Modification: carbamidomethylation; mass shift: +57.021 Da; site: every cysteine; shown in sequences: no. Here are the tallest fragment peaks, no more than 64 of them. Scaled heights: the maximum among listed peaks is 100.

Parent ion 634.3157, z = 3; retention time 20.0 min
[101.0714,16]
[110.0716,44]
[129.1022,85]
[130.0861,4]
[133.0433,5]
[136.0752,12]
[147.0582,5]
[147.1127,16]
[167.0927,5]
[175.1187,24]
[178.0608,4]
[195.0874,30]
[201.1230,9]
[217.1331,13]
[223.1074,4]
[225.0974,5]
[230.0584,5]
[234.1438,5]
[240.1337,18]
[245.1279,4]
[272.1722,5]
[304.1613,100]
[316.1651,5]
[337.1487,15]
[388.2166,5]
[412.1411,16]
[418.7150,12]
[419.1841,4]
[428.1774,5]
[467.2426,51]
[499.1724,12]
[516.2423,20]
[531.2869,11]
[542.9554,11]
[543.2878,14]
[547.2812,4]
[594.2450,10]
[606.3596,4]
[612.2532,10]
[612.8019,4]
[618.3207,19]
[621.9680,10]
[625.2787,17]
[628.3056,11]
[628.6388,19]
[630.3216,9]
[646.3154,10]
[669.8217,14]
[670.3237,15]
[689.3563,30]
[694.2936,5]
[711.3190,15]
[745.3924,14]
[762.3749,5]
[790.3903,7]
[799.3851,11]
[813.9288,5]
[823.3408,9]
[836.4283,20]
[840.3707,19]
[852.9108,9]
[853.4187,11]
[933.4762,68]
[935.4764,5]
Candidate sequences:
  CNHSLVEKPFAAKDER [high]
PTMs: only the fixed ones
Chemical formula: C81H129N25O26S
Mass error: -0.5 ppm
Matched intensity: 63%
Protein match: Four and a half LIM domains protein 5 (FHL5, Q5TD97)
Protein positions: 72-87
Precursor neutral mass: 1899.925 Da
Residues whose order the peaks leave open: C1-N2
Matched peaks: 110.0716 = Imm-H, 133.0433 = a1, 175.1187 = y1, 201.1230 = SL internal, 217.1331 = PF-CO internal, 225.0974 = HS internal, 245.1279 = PF internal, 304.1613 = y2, 316.1651 = PFA internal, 412.1411 = b3, 418.7150 = y7^2+, 419.1841 = y3, 467.2426 = y8^2+, 499.1724 = b4, 531.2869 = y9^2+, 542.9554 = y14^3+, 543.2878 = y14^3+ M+1, 547.2812 = y4, 594.2450 = b5-H2O, 612.2532 = b5, 618.3207 = y5, 628.3056 = precursor-H2O^3+, 628.6388 = precursor-NH3^3+, 630.3216 = PFAAKD internal, 689.3563 = y6, 694.2936 = b6-NH3, 711.3190 = b6, 745.3924 = y13^2+, 790.3903 = b14-H2O^2+, 799.3851 = b14^2+, 813.9288 = y14^2+, 823.3408 = b7-NH3, 836.4283 = y7, 840.3707 = b7, 933.4762 = y8

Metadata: Sample source (organism): Homo sapiens. Experimental condition: material: ejaculated spermatozoa. Protease used: trypsin. Ions fragmented via HCD.